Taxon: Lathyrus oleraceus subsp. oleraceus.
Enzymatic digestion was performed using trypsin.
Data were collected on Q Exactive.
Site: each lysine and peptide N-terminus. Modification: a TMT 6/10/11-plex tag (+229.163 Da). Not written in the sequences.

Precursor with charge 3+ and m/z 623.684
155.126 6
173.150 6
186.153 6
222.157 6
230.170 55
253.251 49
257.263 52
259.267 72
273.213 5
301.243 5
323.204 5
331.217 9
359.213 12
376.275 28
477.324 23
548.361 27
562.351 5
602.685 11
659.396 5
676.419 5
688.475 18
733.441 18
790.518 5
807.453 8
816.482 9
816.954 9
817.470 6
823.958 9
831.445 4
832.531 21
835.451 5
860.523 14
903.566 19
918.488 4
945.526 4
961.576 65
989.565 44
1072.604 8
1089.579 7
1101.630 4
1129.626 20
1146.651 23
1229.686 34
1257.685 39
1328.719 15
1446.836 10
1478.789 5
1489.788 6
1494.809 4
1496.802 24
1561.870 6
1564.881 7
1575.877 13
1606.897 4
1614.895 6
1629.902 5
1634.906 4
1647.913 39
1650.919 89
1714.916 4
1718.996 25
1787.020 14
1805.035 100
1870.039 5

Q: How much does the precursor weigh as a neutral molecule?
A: 1868.030 Da [(m/z − 1.00728) × 3].

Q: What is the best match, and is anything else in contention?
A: EKGSEM[+15.9949]GQATK
P(correct): 99%

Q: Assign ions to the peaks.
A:
  376.275 y1
  477.324 y2
  548.361 y3
  676.419 y4
  733.441 y5
  359.213 b1
  860.523 b4
  989.565 b5
  659.396 y4-NH3
  816.482 y6-CH4SO
  945.526 y7-CH4SO
  1089.579 y9-CH4SO
  1446.836 y10-CH4SO
  1072.604 b6-CH4SO
  1129.626 b7-CH4SO
  1257.685 b8-CH4SO
  1328.719 b9-CH4SO
  331.217 a1
  688.475 a2
  832.531 a4
  961.576 a5
  230.170 intact tag

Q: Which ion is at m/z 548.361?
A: It is y3 at m/z 548.361: the last 3 residues (ATK), charge 1+.

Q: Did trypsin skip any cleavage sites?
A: The peptide has 1, after K2.